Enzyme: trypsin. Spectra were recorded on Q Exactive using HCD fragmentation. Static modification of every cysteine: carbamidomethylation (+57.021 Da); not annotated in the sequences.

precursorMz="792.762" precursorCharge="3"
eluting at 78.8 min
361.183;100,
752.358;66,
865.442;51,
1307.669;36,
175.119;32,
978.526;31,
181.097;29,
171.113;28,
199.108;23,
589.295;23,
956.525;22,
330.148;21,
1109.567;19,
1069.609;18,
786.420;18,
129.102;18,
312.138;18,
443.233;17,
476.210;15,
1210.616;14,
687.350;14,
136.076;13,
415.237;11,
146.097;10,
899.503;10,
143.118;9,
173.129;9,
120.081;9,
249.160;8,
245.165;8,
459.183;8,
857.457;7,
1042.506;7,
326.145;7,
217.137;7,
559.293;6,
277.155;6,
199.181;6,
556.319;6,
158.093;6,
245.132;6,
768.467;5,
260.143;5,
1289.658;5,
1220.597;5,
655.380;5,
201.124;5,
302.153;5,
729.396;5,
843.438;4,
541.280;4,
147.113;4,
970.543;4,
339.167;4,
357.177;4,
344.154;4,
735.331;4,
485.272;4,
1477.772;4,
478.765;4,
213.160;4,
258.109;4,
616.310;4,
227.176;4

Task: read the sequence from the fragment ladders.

The precursor appears at m/z 792.762 with charge 3+; its neutral mass is 2375.264 Da.

y ladder from the C-terminus, baseline water + proton = 19.018:
y1 175.119: +156.101 = R
y(n) 361.183: +186.064 = a gap (could be W, or A + D, or E + G, in either order)
y(n) 476.210: +115.027 = D
y(n) 589.295: +113.085 = L/I
y(n) 752.358: +163.063 = Y
y(n) 865.442: +113.084 = L/I
y(n) 978.526: +113.084 = L/I
y(n) 1109.567: +131.041 = M
y(n) 1210.616: +101.049 = T
y(n) 1307.669: +97.053 = P
y(n) 1477.772: +170.103 = a gap (could be A + V, or G + L/I, in either order)
Whole peptide (MH+) minus the last y ion: 898.50 = residues not identified by this step

b ladder (N-terminus first), start = proton (1.007):
b2 171.113: +170.106 = a gap (could be A + V, or G + L/I, in either order)
b3 302.153: +131.040 = M
b5 559.293: +257.140 = a gap (could be E + K, or R + T, in either order)
b6 687.350: +128.057 = Q
b7 786.420: +99.070 = V
b8 899.503: +113.083 = L/I
b9 956.525: +57.022 = G
b10 1069.609: +113.084 = L/I

These steps get as far as (170.106 Da)M(257.140 Da)QVLGLPTMLLYLD(186.064 Da)R, leaving the gaps open. Each L may be isoleucine.

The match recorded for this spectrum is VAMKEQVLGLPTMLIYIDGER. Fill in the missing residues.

- VA: calculated 170.106, observed 170.106
- KE: calculated 257.138, observed 257.140
- GE: calculated 186.064, observed 186.064
Peptide mass: 2375.259 Da (calculated).

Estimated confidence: high
Fragment assignments:
y1+	175.119
y3+	361.183
y3++	181.097
y4+	476.210
y5+	589.295
y6+	752.358
y7+	865.442
y8+	978.526
y9+	1109.567
y10+	1210.616
y11+	1307.669
y13+	1477.772
b2+	171.113
b3+	302.153
b5+	559.293
b6+	687.350
b7+	786.420
b8+	899.503
b9+	956.525
b9++	478.765
b10+	1069.609
y1-NH3+	158.093
y3-NH3+	344.154
y4-NH3+	459.183
y6-NH3+	735.331
y11-H2O+	1289.658
b5-H2O+	541.280
a2+	143.118
int PT	199.108
int LI-CO	199.181
int VL	213.160
int ML-CO	217.137
int LI	227.176
int ML	245.132
int IY-CO	249.160
int EQ	258.109
int MK	260.143
int IY	277.155
int PTM-H2O	312.138
int PTM	330.148
int EQV-H2O	339.167
int EQV	357.177
int LPTM	443.233
int KEQV	485.272
int PTMLI	556.319
imm. Y	136.076